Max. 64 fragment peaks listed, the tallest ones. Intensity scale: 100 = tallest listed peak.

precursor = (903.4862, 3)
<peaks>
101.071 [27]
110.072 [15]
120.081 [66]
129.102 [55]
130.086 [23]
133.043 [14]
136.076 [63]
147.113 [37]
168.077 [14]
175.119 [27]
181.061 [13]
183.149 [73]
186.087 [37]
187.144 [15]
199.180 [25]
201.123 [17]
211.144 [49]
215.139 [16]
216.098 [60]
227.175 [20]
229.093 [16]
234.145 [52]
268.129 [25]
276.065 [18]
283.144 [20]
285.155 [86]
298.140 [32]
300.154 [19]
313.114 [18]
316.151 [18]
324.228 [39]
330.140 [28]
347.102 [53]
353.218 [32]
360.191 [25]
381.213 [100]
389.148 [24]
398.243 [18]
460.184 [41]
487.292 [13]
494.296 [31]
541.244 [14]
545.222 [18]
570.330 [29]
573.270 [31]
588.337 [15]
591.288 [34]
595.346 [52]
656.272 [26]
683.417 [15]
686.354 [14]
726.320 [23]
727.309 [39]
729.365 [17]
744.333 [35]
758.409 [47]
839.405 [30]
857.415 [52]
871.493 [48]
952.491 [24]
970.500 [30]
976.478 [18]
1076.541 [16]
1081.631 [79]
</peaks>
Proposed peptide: QGVIC(cam)DALLISQNNTPILYTIFSK (secure, 99%)
Monoisotopic mass: 2707.4255 Da
Precursor error: +4.2 ppm
Bonds covered: 14 of 23
Source protein: Schlafen family member 5 (SLFN5, Q08AF3)
Protein positions: 435-458
Taxon: Homo sapiens
Order taken from the database: Q1-G2, C5-A7, I10-T15, P16-I17
Peak annotations: 147.113: y1; 234.145: y2; 381.213: y3; 494.296: y4; 595.346: y5; 758.409: y6; 871.493: y7; 1081.631: y9; 186.087: b2; 285.155: b3; 398.243: b4; 744.333: b7; 857.415: b8; 970.500: b9; 129.102: y1-18; 130.086: y1-17; 168.077: b2-18; 268.129: b3-17; 541.244: b5-17; 656.272: b6-17; 726.320: b7-18; 727.309: b7-17; 839.405: b8-18; 952.491: b9-18; 101.071: a1; 183.149: int PI-28; 187.144: int TI-28; 199.180: int LL-28; 201.123: int IS; 211.144: int PI; 215.139: int TI; 216.098: int SQ; 227.175: int LL; 229.093: int NN; 276.065: int C(cam)D; 300.154: int DAL; 324.228: int PIL; 330.140: int SQN; 347.102: int C(cam)DA; 389.148: int IC(cam)D; 460.184: int IC(cam)DA; 487.292: int PILY; 588.337: int PILYT; 120.081: Imm-F; 133.043: Imm-C(cam); 136.076: Imm-Y

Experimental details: Source species: Homo sapiens. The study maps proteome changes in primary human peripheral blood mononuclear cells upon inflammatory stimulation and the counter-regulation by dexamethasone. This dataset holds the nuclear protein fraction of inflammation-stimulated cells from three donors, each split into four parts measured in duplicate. Sample details: material: peripheral blood mononuclear cells; treatment: inflammatory stimulation; extract: nuclear proteins; method: Q Exactive LC-MS/MS. The proteins had been digested by trypsin. The fragments were produced by HCD.